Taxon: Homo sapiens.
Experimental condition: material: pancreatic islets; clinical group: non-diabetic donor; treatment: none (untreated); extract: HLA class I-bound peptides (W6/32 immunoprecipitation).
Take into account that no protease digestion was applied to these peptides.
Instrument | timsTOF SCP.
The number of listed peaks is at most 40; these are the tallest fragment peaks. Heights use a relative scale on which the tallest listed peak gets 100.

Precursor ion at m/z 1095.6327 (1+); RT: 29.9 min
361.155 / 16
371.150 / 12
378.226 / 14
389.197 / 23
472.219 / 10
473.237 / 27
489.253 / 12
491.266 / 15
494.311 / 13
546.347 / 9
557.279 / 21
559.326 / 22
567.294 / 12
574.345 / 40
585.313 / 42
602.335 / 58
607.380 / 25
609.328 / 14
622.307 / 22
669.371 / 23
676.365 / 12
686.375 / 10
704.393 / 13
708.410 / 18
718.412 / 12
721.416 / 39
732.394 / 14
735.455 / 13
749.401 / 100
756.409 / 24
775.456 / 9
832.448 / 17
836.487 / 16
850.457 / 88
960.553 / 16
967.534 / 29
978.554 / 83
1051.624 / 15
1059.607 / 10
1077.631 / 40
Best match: KMTQLFTKV (prob. 99%)
Modified residues: none
Elemental formula: C50H86N12O13S
Precursor mass error: +8.8 ppm
Backbone bonds with an ion: 8 of 8
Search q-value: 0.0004
Neutral mass: 1094.625 Da
Peak labels: internal-MTQ (361.155) | b4-NH3 (472.219) | b4 (489.253) | y4 (494.311) | a5 (574.345) | b5-NH3 (585.313) | b5 (602.335) | y5 (607.380) | y6-NH3 (718.412) | a6 (721.416) | b6-NH3 (732.394) | y6 (735.455) | b6 (749.401) | b7-H2O (832.448) | y7 (836.487) | b7 (850.457) | b8-H2O (960.553) | y8 (967.534) | b8 (978.554) | parent-H2O (1077.631)